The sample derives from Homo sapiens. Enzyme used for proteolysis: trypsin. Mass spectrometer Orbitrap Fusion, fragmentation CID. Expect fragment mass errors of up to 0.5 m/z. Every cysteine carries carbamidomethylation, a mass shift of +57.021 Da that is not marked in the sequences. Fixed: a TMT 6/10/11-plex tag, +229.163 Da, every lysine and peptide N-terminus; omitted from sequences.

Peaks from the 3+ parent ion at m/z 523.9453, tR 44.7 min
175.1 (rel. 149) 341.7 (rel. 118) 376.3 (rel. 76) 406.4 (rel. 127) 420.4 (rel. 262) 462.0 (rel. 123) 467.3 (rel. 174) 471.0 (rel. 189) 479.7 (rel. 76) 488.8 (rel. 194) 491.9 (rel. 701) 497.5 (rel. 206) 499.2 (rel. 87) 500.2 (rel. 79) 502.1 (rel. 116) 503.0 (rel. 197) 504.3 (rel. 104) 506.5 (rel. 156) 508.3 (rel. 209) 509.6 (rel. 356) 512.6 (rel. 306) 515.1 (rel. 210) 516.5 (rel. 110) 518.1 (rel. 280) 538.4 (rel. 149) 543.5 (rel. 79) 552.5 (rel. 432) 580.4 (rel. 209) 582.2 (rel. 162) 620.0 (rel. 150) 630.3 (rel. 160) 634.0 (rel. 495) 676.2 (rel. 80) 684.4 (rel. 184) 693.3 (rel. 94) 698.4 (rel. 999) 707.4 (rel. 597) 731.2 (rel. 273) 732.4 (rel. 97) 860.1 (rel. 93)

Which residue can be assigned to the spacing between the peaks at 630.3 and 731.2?
The spacing comes out at 100.9. That corresponds to threonine (T), residue mass 101.0.

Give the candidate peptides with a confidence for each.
{"RPNLETYYER": "99%"}

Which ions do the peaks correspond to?
175.1 → y1
467.3 → y3
630.3 → y4
731.2 → y5
420.4 → b5^2
471.0 → b6^2
552.5 → b7^2
634.0 → b8^2
698.4 → b9^2
580.4 → b3-17
693.3 → b4-17
462.0 → b6-18^2
543.5 → b7-18^2
518.1 → p-18^3
732.4 → y5 M+1

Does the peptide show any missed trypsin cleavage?
No missed sites.